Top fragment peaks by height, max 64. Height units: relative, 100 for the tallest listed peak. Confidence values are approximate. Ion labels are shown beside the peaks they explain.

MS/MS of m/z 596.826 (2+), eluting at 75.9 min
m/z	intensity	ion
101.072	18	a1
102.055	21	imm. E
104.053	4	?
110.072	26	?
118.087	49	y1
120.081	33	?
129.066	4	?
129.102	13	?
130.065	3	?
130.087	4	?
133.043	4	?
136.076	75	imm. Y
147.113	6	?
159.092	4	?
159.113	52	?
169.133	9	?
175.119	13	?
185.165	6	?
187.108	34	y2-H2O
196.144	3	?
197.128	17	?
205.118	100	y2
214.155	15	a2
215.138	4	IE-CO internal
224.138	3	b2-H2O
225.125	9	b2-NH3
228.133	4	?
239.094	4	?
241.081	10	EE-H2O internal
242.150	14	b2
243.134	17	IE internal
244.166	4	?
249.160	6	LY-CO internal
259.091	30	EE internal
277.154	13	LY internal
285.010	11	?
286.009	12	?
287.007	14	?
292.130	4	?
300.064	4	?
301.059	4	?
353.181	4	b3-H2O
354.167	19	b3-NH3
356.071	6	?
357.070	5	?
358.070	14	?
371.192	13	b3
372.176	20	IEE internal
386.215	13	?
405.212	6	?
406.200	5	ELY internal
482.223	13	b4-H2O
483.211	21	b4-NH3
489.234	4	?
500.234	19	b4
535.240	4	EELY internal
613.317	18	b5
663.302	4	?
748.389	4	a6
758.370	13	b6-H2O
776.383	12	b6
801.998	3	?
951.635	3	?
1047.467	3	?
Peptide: QIEELYLVSV
Conf.: confident
Mods: none
Calculated monoisotopic mass: 1191.6387 Da
Taxon: Mus musculus

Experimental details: The sample was taken from Mus musculus. Sample conditions: strain: C57BL/6J; material: hippocampus; time: 7 days after status epilepticus induction. For digestion, trypsin was used. The data come from Q Exactive.